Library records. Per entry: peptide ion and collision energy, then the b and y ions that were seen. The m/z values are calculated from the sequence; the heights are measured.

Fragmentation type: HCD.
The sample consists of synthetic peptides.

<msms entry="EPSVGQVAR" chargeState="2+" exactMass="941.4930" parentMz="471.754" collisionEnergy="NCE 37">
<mz_array>175.1190 227.1026 246.1561 345.2245 407.2325 473.2831 530.3045 629.3729 716.4050</mz_array>
<intensity_array>47 11 12 11 5 7 100 17 46</intensity_array>
<assignment>"y1" "b2" "y2" "y3" "y8^2" "y4" "y5" "y6" "y7"</assignment>
</msms>

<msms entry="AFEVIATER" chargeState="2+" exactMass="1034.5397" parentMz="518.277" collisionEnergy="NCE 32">
<mz_array>175.1190 219.1128 295.1689 304.1616 344.7030 348.1554 405.2092 447.2238 476.2463 482.7585 560.3079 589.3304 631.3450 688.3988 817.4414 964.5098</mz_array>
<intensity_array>12 72 3 4 1 49 18 13 66 1 1 100 1 71 88 2</intensity_array>
<assignment>"y1" "b2" "y5^2" "y2" "y6^2" "b3" "y3" "b4" "y4" "y8^2" "b5" "y5" "b6" "y6" "y7" "y8"</assignment>
</msms>

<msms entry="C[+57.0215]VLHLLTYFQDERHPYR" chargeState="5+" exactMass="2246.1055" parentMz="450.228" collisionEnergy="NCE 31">
<mz_array>175.1190 218.1212 255.6283 260.1064 286.4841 338.1823 364.7012 373.1904 416.5354 429.2225 435.2350 486.7359 510.2493 550.7653 572.2939 623.3334 624.2994 705.8311 736.4174 756.3549 812.8970</mz_array>
<intensity_array>47 39 4 7 21 23 7 5 12 57 32 35 27 53 13 13 100 47 6 42 11</intensity_array>
<assignment>"y1" "y3^2" "b4^2" "b2" "y6^3" "y2" "y5^2" "b3" "y9^3" "y6^2" "y3" "y7^2" "b4" "y8^2" "y4" "b5" "y9^2" "y10^2" "b6" "y11^2" "y12^2"</assignment>
</msms>

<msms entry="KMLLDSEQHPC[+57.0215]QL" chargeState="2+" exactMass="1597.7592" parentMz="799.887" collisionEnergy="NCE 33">
<mz_array>132.1019 260.1427 260.1605 373.2268 420.1911 473.2391 486.3109 517.2439 541.7686 590.2950 601.3378 654.3028 670.3103 670.3192 688.3698 734.3396 735.8394 782.3614 817.4124 911.4040 945.4710 998.4360 1082.5299 1113.4629 1226.5470 1339.6133 1339.6311 1470.6715</mz_array>
<intensity_array>2 17 10 33 28 4 19 100 6 3 14 17 8 8 3 7 1 6 7 3 12 14 27 17 12 11 11 2</intensity_array>
<assignment>"y1" "b2" "y2" "b3" "y3" "b8^2" "b4" "y4" "b9^2" "b10^2" "b5" "y5" "b11^2" "y11^2" "b6" "b12^2" "y12^2" "y6" "b7" "y7" "b8" "y8" "b9" "y9" "y10" "b11" "y11" "y12"</assignment>
</msms>

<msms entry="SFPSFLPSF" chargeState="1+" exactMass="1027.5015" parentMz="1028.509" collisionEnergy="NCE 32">
<mz_array>166.0863 235.1077 253.1183 332.1605 350.1711 419.1925 463.2551 566.2609 679.3450 776.3978 794.4083</mz_array>
<intensity_array>3 14 16 100 70 7 15 5 3 1 2</intensity_array>
<assignment>"y1" "b2" "y2" "b3" "y3" "b4" "y4" "b5" "b6" "b7" "y7"</assignment>
</msms>

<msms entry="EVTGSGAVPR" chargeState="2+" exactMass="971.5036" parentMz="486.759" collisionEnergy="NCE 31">
<mz_array>175.1190 229.1183 272.1717 293.6690 330.1660 371.2401 372.7036 387.1874 442.2773 499.2987 586.3307 602.2780 643.3522 744.3999 843.4683</mz_array>
<intensity_array>4 16 32 3 2 14 3 1 12 49 35 1 59 100 1</intensity_array>
<assignment>"y1" "b2" "y2" "y6^2" "b3" "y3" "y8^2" "b4" "y4" "y5" "y6" "b7" "y7" "y8" "y9"</assignment>
</msms>

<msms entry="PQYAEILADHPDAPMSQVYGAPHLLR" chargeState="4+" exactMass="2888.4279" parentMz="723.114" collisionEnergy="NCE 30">
<mz_array>175.1190 226.1186 269.6766 288.2030 318.2030 353.7216 382.2323 389.1819 401.2871 460.2191 463.7640 513.2982 538.3460 569.7800 584.6348 589.2617 620.8435 635.3987 675.8199 702.3457 706.4359 711.3384 734.8901 759.8648 763.4573 770.4086 815.4298 825.3851 834.4250 868.9011 876.4485 888.7795 926.5207 932.9304 982.4645 1001.4938 1002.4915 1025.5891 1094.5520 1138.5527 1153.6477 1421.6696</mz_array>
<intensity_array>10 60 7 7 39 6 12 16 6 9 41 10 7 4 2 11 3 74 5 16 13 67 6 3 98 3 9 28 5 12 13 4 100 22 5 6 5 22 3 4 3 3</intensity_array>
<assignment>"y1" "b2" "y4^2" "y2" "y5^2" "y6^2" "y7^2" "b3" "y3" "b4" "y8^2" "y9^2" "y4" "b10^2" "y16^3" "b5" "y11^2" "y5" "b12^2" "b6" "y6" "b13^2" "y13^2" "b14^2" "y7" "y14^2" "b7" "b15^2" "y23^3" "b16^2" "y16^2" "y24^3" "y8" "b17^2" "b18^2" "b9" "y18^2" "y9" "y20^2" "b10" "y10" "b13"</assignment>
</msms>

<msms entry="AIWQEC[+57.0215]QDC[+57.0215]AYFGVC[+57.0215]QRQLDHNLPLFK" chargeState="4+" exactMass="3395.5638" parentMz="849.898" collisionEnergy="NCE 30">
<mz_array>147.1128 185.1284 294.1812 371.2078 434.7556 499.2664 504.3181 608.9894 617.4021 628.3090 658.0123 690.8909 712.3667 731.4450 789.3893 827.7316 834.9355 868.5040 884.4698 912.9805 923.7614 966.7755 986.5147 1068.0464 1103.5649 1183.5803 1241.0938</mz_array>
<intensity_array>24 38 37 23 7 7 93 4 15 22 16 5 13 15 6 6 35 39 13 100 12 5 87 57 23 6 19</intensity_array>
<assignment>"y1" "b2" "y2" "b3" "y7^2" "b4" "y4" "y15^3" "y5" "b5" "y16^3" "y11^2" "y17^3" "y6" "y19^3" "y20^3" "y13^2" "y7" "y14^2" "y15^2" "y22^3" "y23^3" "y16^2" "y17^2" "y18^2" "y19^2" "y20^2"</assignment>
</msms>

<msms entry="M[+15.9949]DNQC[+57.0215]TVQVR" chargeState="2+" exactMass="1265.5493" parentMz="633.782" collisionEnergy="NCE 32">
<mz_array>175.1190 263.0696 274.1874 377.1125 402.2459 445.7293 501.3144 502.7507 505.1711 560.2642 602.3621 665.2018 762.3927 890.4512 1004.4942 1119.5211</mz_array>
<intensity_array>39 43 34 26 81 5 40 4 21 10 67 5 100 55 37 24</intensity_array>
<assignment>"y1" "b2" "y2" "b3" "y3" "y7^2" "y4" "y8^2" "b4" "y9^2" "y5" "b5" "y6" "y7" "y8" "y9"</assignment>
</msms>

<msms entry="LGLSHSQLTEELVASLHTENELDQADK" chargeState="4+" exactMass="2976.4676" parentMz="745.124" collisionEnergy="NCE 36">
<mz_array>147.1128 171.1128 262.1397 284.1969 333.1768 362.1928 371.2289 461.2354 469.2587 508.2878 533.7800 576.2624 595.3198 598.3013 650.2942 689.3464 723.3784 750.3522 785.8708 835.4050 836.4625 891.9471 932.4319 937.5101 956.4683 1061.4746 1066.5527 1162.5222 1195.5953 1299.5812 1308.6794</mz_array>
<intensity_array>59 40 59 9 52 12 9 54 18 31 9 61 24 33 83 32 100 24 56 41 76 27 28 31 11 38 36 97 68 53 10</intensity_array>
<assignment>"y1" "b2" "y2" "b3" "y3" "b7^2" "b4" "y4" "b9^2" "b5" "b10^2" "y5" "b6" "b11^2" "y11^2" "y6" "b7" "y13^2" "y14^2" "y15^2" "b8" "y16^2" "y8" "b9" "y17^2" "y9" "b10" "y10" "b11" "y11" "b12"</assignment>
</msms>

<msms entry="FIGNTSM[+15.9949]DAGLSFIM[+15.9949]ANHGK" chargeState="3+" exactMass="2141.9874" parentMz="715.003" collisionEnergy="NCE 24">
<mz_array>147.1128 204.1343 261.1598 318.1812 337.1580 341.1932 393.7000 432.2242 510.7502 526.2732 533.2719 595.8030 631.3215 673.3086 688.8350 762.3527 786.3927 805.8687 856.3925 913.4140 941.9247 998.4668 1020.4931 1190.5986</mz_array>
<intensity_array>4 3 23 5 2 2 2 5 6 3 2 3 3 10 2 5 7 17 12 8 100 2 8 3</intensity_array>
<assignment>"y1" "y2" "b2" "b3" "y6^2" "y3" "y7^2" "b4" "y9^2" "y5" "b5" "y11^2" "y12^2" "y6" "y13^2" "y14^2" "y7" "y15^2" "y16^2" "y17^2" "y18^2" "y19^2" "y9" "y11"</assignment>
</msms>

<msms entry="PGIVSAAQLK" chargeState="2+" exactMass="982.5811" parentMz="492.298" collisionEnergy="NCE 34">
<mz_array>147.1128 155.0815 260.1969 268.1656 367.2340 388.2554 454.2660 459.2926 525.3031 530.3297 596.3402 617.3617 716.4301 724.3988 829.5142 886.5356</mz_array>
<intensity_array>29 100 15 58 10 7 3 13 3 17 7 68 61 6 15 41</intensity_array>
<assignment>"y1" "b2" "y2" "b3" "b4" "y3" "b5" "y4" "b6" "y5" "b7" "y6" "y7" "b8" "y8" "y9"</assignment>
</msms>

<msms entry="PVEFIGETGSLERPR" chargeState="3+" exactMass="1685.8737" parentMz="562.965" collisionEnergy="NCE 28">
<mz_array>175.1190 197.1284 214.6400 272.1717 326.1711 407.7301 428.2728 458.2540 473.2395 522.7753 551.2860 557.3154 586.3235 607.8280 681.3622 745.8835 795.4177</mz_array>
<intensity_array>2 20 1 2 11 1 2 7 7 3 34 7 2 21 33 100 27</intensity_array>
<assignment>"y1" "b2" "y3^2" "y2" "b3" "y7^2" "y3" "y8^2" "b4" "y9^2" "y10^2" "y4" "b5" "y11^2" "y12^2" "y13^2" "y14^2"</assignment>
</msms>

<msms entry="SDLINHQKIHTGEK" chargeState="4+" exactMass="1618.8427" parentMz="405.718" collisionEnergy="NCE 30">
<mz_array>147.1128 203.0663 276.1554 286.1454 316.1503 333.1768 342.6874 359.8648 397.8792 406.7349 429.8983 434.2245 435.5739 470.7642 473.2685 491.9197 511.6108 539.2936 571.2834 593.8200 596.3151 644.3439 652.8571 684.3675 709.3992 812.4625 940.5211 1077.5800</mz_array>
<intensity_array>51 66 9 21 9 33 6 15 39 9 23 70 53 12 62 2 20 76 70 4 100 38 69 28 3 22 17 4</intensity_array>
<assignment>"y1" "b2" "y2" "y5^2" "b3" "y3" "y6^2" "y9^3" "y10^3" "y7^2" "b11^3" "y4" "y11^3" "y8^2" "y12^3" "b13^3" "y13^3" "y9^2" "y5" "b10^2" "y10^2" "b11^2" "y11^2" "y6" "y12^2" "y7" "y8" "y9"</assignment>
</msms>